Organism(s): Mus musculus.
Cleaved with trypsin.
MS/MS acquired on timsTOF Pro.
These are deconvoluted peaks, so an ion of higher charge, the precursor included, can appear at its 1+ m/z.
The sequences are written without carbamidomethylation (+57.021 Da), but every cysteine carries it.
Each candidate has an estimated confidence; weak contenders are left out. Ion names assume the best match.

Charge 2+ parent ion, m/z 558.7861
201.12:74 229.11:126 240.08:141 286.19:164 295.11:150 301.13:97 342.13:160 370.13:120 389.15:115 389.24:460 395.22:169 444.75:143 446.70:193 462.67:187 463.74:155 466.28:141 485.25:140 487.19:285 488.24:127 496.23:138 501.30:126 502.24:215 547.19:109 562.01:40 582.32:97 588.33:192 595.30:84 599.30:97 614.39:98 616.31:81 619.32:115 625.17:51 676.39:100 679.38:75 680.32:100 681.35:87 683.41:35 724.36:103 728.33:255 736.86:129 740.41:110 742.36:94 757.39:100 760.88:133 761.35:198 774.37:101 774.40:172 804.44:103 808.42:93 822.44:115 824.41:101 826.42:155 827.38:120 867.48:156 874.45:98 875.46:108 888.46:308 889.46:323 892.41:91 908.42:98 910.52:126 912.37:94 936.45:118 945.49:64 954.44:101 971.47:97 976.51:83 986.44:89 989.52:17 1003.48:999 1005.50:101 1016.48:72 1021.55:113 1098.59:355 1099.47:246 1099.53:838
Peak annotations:
y3: 389.24
y5: 588.33
y6: 774.40
y7: 888.46
y8: 1003.48
y8(2+): 502.24
b2: 229.11
b6: 728.33
y6-NH3: 757.39
y8-NH3: 986.44
a2: 201.12
int. DNWA: 487.19
y7+i: 889.46
Best hit: LDNWAQIEK
Estimated confidence: very strong
Modifications: none | Molecular formula: C50H77N13O16 | Calculated monoisotopic mass: 1115.5611 Da | Precursor mass error: -3.1 ppm | Intensity explained: 31% | Backbone bonds with an ion: 5 of 8 | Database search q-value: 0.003